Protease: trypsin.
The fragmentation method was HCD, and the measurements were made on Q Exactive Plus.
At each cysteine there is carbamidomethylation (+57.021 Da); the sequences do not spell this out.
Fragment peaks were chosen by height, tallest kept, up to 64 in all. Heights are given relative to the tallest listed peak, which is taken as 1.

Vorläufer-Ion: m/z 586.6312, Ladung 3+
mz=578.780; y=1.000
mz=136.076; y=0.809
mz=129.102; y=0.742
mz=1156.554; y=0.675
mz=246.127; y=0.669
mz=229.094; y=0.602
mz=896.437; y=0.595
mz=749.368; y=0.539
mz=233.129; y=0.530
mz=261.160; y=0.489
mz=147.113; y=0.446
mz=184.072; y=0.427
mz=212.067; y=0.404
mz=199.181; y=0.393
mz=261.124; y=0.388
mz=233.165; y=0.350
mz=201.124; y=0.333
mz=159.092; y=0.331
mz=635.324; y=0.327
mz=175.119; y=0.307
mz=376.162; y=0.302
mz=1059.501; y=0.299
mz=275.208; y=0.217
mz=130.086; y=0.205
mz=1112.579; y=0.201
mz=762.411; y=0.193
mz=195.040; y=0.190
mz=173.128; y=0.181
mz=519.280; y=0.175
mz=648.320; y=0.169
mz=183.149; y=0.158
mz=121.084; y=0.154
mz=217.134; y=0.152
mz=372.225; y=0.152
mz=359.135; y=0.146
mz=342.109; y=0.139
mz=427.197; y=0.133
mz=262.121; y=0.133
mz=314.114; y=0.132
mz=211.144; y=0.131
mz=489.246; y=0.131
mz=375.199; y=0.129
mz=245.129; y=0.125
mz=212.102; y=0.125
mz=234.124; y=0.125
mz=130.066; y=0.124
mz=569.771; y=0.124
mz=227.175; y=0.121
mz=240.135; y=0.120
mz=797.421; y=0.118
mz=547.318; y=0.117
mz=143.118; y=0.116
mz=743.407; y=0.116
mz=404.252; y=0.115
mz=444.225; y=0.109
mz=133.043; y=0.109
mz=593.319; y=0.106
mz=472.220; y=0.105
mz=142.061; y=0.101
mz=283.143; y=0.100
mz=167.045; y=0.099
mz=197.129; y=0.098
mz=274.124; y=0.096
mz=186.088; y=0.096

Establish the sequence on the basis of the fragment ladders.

From precursor m/z 586.6312 and charge 3+, the neutral mass comes to 1756.872 Da.

Reading the y ions from the C-terminus, with water plus a proton (19.018) as the start:
y1 147.113: +128.095 = K
y2 275.208: +128.095 = K
y3 404.252: +129.044 = E
y4 519.280: +115.028 = D
y5 648.320: +129.040 = E
y6 749.368: +101.048 = T
y7 896.437: +147.069 = F
y8 1059.501: +163.064 = Y
y9 1156.554: +97.053 = P
How far from the last y ion to MH+? 601.33 = residues left unassigned

b series (read from the N-terminus; start 1.007, a proton):
b2 229.094: +228.087 = perhaps M + P, or N + N (order unknown)
b3 376.162: +147.068 = F
b4 489.246: +113.084 = L/I

The complement of y 1156.554 lies 113.09 from b 489.246: L/I

What the steps support is {228.087}FLLPYFTEDEKK; they leave the rest open. L = Leu or Ile.

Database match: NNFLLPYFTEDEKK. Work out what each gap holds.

NN weighs 228.086, for the gap of 228.087.
Peptide mass: 1756.867 Da (calculated).

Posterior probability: 99%
Assignments:
y9^2+	578.780
imm(Y)	136.076
y1-18	129.102
y9	1156.554
b2	229.094
y7	896.437
y6	749.368
int(PY-28)	233.129
int(FL)	261.160
y1	147.113
b2-17	212.067
int(LL-28)	199.181
int(PY)	261.124
int(FL-28)	233.165
y10^2+	635.324
b3	376.162
y8	1059.501
y2	275.208
y1-17	130.086
y4	519.280
y5	648.320
int(LP-28)	183.149
b3-17	359.135
int(NF)	262.121
int(LP)	211.144
b4	489.246
int(NF-28)	234.124
y9-18^2+	569.771
int(LL)	227.175
y3	404.252
b4-17	472.220